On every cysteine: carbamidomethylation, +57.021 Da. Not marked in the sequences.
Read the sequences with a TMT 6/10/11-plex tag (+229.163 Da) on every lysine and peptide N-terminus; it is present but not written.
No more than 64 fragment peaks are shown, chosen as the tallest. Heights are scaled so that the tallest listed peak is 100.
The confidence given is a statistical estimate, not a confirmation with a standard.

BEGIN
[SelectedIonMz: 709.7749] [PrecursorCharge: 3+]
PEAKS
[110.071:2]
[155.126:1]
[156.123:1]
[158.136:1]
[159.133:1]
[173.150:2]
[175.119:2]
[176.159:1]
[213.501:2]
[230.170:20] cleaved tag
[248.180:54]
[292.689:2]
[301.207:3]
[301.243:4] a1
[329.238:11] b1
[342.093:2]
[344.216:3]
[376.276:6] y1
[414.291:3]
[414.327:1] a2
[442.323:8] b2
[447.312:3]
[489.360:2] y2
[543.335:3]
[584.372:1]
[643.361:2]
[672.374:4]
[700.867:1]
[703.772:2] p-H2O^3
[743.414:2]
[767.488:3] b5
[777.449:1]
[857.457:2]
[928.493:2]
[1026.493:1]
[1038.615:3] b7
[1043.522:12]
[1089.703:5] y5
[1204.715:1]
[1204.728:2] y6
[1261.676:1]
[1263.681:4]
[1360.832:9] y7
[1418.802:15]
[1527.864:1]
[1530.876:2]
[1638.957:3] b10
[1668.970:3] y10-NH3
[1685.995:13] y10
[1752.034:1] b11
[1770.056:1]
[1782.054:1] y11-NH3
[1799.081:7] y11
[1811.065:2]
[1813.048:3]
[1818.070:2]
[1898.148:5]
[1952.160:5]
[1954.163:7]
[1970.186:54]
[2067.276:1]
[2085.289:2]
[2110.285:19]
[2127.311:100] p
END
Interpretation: VIPLDRDNKELK (confidence 99%)
Modified residues: only the fixed ones | Chemical formula: C87[13C]12H170N21[15N]3O26 | Theoretical neutral mass: 2126.3032 Da | Error: -0.1 ppm | Intensity explained: 46% | Bond coverage: 7 of 11 | Measured neutral mass: 2126.303 Da

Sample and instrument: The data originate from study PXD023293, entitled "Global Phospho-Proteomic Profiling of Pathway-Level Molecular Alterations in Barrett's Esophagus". The sample was obtained from Homo sapiens. Sample details: material: esophageal biopsy; multiplexed: Barrett's esophagus, paired adjacent normal and non-Barrett's control biopsies. Protease: trypsin. For these measurements the instrument was Q Exactive HF-X. These are deconvoluted peaks, so an ion of higher charge, the precursor included, can appear at its 1+ m/z.